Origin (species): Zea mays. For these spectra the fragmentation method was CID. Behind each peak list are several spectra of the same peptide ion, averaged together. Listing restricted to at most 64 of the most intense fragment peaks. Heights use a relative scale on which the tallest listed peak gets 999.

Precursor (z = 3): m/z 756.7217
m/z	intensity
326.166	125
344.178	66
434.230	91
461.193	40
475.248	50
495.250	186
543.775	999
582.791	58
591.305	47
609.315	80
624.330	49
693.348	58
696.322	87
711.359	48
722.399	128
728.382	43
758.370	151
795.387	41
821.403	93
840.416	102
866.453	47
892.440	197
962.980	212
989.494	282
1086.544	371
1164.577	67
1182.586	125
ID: ETLPPALGSTSQPPPVFDGTTR (90%)
Modified residues: none
Calculated monoisotopic mass: 2267.1434 Da
Share of listed intensity explained: 84%
Bond coverage: 10 of 21
Order taken from the database: E1-L3, P4-A6, G8-S9, T10-Q12, F17-D18, G19-R22
Annotation:
326.17,b_3-H2O+
344.18,b_3+
434.23,y_4+
495.25,y_9++
543.78,y_10++
591.31,b_6-H2O+
609.32,b_6+
696.32,y_6+
722.40,b_7+
795.39,y_7+
821.40,y_16-H2O++
866.45,b_9+
892.44,y_8+
962.98,y_19++
989.49,y_9+
1086.54,y_10+
1164.58,b_12-H2O+
1182.59,b_12+